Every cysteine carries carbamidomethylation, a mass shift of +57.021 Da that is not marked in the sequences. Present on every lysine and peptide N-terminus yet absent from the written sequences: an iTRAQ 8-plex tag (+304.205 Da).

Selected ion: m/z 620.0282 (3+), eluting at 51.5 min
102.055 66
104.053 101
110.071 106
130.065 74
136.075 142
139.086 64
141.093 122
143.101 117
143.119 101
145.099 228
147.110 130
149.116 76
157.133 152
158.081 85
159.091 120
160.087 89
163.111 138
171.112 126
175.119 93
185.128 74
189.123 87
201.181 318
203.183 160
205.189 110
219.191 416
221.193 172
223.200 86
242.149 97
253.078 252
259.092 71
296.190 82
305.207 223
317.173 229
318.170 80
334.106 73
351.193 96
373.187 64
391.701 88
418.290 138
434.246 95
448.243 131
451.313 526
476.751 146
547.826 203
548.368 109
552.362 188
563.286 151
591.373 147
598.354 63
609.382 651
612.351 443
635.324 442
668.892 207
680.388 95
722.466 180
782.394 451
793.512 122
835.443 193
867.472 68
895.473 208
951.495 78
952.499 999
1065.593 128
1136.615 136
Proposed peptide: TNDFLGIALGTK (0.90)
Modified residues: only the fixed ones
Molecular formula: C70[13C]14H140N20[15N]2O24
Calculated mass: 1857.0821 Da
Error: -10.4 ppm
Bond coverage: 9 of 11
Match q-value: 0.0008
Residues whose order the peaks leave open: T1-D3
Fragment annotation: int. GIA (242.149) | y3-H2O++ (296.190) | y1 (451.313) | y2 (552.362) | y3-H2O (591.373) | y3 (609.382) | b3 (635.324) | y4 (722.466) | b4 (782.394) | y5 (793.512) | b5 (895.473) | b6 (952.499) | b7 (1065.593) | b8 (1136.615)

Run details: Taxonomy: Penaeus vannamei. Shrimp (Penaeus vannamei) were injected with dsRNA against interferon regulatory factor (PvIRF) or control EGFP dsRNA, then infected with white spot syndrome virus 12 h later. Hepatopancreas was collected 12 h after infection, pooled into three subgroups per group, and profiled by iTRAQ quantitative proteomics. Sample conditions: material: hepatopancreas; treatment: white spot syndrome virus infection; time: 12 h post infection. Cleaved with trypsin. The spectra were recorded on Q Exactive HF.